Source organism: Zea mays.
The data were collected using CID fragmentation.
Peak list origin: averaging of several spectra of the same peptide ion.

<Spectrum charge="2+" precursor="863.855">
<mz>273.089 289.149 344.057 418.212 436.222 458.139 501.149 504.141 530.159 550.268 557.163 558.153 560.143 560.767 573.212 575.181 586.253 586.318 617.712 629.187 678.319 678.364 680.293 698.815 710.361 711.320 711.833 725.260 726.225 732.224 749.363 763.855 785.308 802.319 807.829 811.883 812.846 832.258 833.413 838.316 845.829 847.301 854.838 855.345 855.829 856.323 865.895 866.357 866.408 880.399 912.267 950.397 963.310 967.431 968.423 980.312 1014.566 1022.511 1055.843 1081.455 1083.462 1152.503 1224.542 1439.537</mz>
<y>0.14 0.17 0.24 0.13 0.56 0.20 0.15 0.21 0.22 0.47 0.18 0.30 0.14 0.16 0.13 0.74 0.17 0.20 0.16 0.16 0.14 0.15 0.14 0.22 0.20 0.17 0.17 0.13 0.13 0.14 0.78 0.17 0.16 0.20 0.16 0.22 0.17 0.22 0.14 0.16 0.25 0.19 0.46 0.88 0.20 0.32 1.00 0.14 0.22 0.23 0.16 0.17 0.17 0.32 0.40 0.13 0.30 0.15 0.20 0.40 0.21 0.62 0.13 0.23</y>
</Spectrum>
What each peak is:
mz,ion
855.35,precursor-NH3++
749.36,y6+
575.18,b6+
1152.50,y10+
436.22,y3+
550.27,y4+
854.84,precursor-H2O++
1081.46,y9+
967.43,y8+
558.15,b6-NH3+
880.40,y7+
504.14,b5+
847.30,b9+
557.16,b6-H2O+
289.15,y2+
950.40,y8-NH3+
629.19,b7-NH3+
678.32,y5+
418.21,y3-H2O+
Likeliest peptide: GGC(cam)NDAANSMAQNFNR
Confidence: secure
Alternatives: none
Chemical formula: C66H103N25O26S2; Calculated monoisotopic mass: 1725.6948 Da; Intensity explained: 44%; Bonds covered: 10 of 15; Residues whose order the peaks leave open: G1-D5, N15-R16